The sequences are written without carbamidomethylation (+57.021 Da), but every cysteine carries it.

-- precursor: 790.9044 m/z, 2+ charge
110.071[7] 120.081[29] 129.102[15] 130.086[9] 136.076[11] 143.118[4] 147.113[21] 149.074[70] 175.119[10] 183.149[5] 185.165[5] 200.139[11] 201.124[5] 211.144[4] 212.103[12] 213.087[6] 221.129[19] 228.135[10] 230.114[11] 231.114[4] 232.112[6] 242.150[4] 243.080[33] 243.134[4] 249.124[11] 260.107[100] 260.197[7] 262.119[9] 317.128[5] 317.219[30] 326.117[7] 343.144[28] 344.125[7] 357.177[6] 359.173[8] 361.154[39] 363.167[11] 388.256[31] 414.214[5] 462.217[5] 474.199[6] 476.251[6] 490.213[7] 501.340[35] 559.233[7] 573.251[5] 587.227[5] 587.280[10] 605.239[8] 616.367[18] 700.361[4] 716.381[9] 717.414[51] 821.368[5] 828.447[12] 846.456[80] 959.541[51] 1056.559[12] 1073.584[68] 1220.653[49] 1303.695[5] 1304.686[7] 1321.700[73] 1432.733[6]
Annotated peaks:
147.113: y(1)
260.197: y(2)
317.219: y(3)
388.256: y(4)
501.340: y(5)
616.367: y(6)
717.414: y(7)
846.456: y(8)
959.541: y(9)
1073.584: y(10)
1220.653: y(11)
1321.700: y(12)
260.107: b(2)
361.154: b(3)
129.102: y(1)-H2O
130.086: y(1)-NH3
828.447: y(8)-H2O
1056.559: y(10)-NH3
1303.695: y(12)-H2O
1432.733: y(13)-NH3
716.381: y(13)-H2O²⁺
243.080: b(2)-NH3
343.144: b(3)-H2O
344.125: b(3)-NH3
490.213: b(4)-H2O
605.239: b(5)-NH3
232.112: a(2)
200.139: internal NL-CO
212.103: internal QT-H2O
221.129: internal TF-CO
228.135: internal NL
230.114: internal QT
231.114: internal TF-H2O
242.150: internal LAG
243.134: internal LE
249.124: internal TF
262.119: internal FN
357.177: internal NLE
363.167: internal TFN
476.251: internal TFNL
120.081: imm. F
Candidate: MQTFNLETDLAGLK
Certainty: firm
Modifications: none | Molecular formula: C69H113N17O23S | Monoisotopic mass: 1579.7916 Da | Precursor mass error: +1.7 ppm | Intensity explained: 82% | From protein: Dihydroorotate dehydrogenase (pyrD, A0A857DIQ3) | Location: 1-14 | Measured neutral mass: 1579.794 Da | Residues whose order the peaks leave open: M1-Q2

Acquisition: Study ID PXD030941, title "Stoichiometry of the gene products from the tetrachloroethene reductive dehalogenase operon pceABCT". Biological source: Dehalobacter restrictus. Digestion enzyme: trypsin. Fragmentation by HCD; spectra measured on Orbitrap Exploris 480.